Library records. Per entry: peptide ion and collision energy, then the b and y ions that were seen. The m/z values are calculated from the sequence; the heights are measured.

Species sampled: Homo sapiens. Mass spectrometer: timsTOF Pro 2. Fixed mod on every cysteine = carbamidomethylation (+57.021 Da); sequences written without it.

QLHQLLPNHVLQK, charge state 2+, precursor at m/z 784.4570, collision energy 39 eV
379.209 ... 1000 (b3)
388.255 ... 729 (y3)
507.267 ... 497 (b4)
620.352 ... 655 (b5)
733.436 ... 554 (b6)
738.426 ... 678 (y6)
835.478 ... 458 (y7)
944.531 ... 667 (b8)
948.562 ... 345 (y8)
1061.647 ... 446 (y9)
1081.590 ... 51 (b9)
1180.659 ... 407 (b10)
1189.705 ... 356 (y10)

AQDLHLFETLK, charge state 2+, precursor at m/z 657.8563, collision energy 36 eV
260.197 ... 779 (y2)
361.245 ... 877 (y3)
490.287 ... 656 (y4)
565.273 ... 711 (b5)
678.357 ... 564 (b6)
750.440 ... 1000 (y6)
825.425 ... 583 (b7)
887.499 ... 153 (y7)
954.468 ... 472 (b8)
1055.516 ... 331 (b9)
1115.609 ... 742 (y9)

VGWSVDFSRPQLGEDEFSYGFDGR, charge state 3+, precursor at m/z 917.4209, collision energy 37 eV
343.176 ... 271 (b3)
347.167 ... 526 (y3)
430.208 ... 263 (b4)
494.236 ... 538 (y4)
529.277 ... 398 (b5)
551.257 ... 474 (y5)
630.312 ... 699 (b11^2)
644.304 ... 511 (b6)
686.854 ... 135 (b12^2)
714.321 ... 478 (y6)
715.365 ... 346 (b13^2)
779.886 ... 361 (b14^2)
791.372 ... 312 (b7)
801.353 ... 542 (y7)
837.400 ... 432 (b15^2)
858.879 ... 808 (y15^2)
878.404 ... 286 (b8)
901.921 ... 361 (b16^2)
936.929 ... 274 (y16^2)
948.421 ... 290 (y8)
975.455 ... 353 (b17^2)
980.445 ... 387 (y17^2)
1034.505 ... 553 (b9)
1053.979 ... 338 (y18^2)
1077.464 ... 692 (y9)
1100.503 ... 553 (b19^2)
1111.493 ... 489 (y19^2)
1129.013 ... 421 (b20^2)
1161.027 ... 1000 (y20^2)
1192.491 ... 218 (y10)
1204.543 ... 857 (y21^2)
1260.061 ... 259 (b22^2)
1297.583 ... 504 (y22^2)
1321.533 ... 357 (y11)
1326.094 ... 444 (y23^2)
1372.701 ... 195 (b12)
1378.555 ... 237 (y12)
1429.722 ... 214 (b13)

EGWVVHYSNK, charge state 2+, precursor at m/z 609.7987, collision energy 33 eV
373.151 ... 1000 (b3)
472.219 ... 208 (b4)
571.287 ... 744 (b5)
648.310 ... 936 (y5)
708.346 ... 416 (b6)
747.378 ... 720 (y6)
846.447 ... 832 (y7)

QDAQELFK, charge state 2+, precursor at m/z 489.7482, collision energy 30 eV
244.093 ... 801 (b2)
315.130 ... 643 (b3)
407.265 ... 1000 (y3)
443.188 ... 199 (b4)
536.308 ... 569 (y4)
664.366 ... 828 (y5)
735.404 ... 768 (y6)
832.384 ... 669 (b7)
850.430 ... 66 (y7)

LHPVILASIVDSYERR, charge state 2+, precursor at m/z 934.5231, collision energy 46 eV
560.355 ... 689 (b5)
673.440 ... 983 (b6)
710.358 ... 857 (y5)
1158.688 ... 1000 (b11)
1195.607 ... 807 (y10)
1421.775 ... 731 (y12)

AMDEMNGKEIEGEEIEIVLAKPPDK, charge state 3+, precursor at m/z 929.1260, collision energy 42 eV
447.154 ... 294 (b4)
456.245 ... 786 (y4)
555.332 ... 405 (y10^2)
578.195 ... 378 (b5)
584.340 ... 385 (y5)
653.276 ... 641 (b12^2)
655.377 ... 653 (y6)
692.238 ... 401 (b6)
717.797 ... 573 (b13^2)
740.917 ... 435 (y13^2)
749.259 ... 405 (b7)
768.461 ... 408 (y7)
782.319 ... 450 (b14^2)
867.530 ... 1000 (y8)
877.354 ... 679 (b8)
903.382 ... 473 (b16^2)
959.924 ... 748 (b17^2)
980.614 ... 492 (y9)
1006.397 ... 214 (b9)
1047.570 ... 466 (y19^2)
1109.656 ... 408 (y10)
1119.481 ... 172 (b10)
1222.741 ... 92 (y11)
1248.524 ... 187 (b11)
1351.783 ... 382 (y12)
1434.588 ... 363 (b13)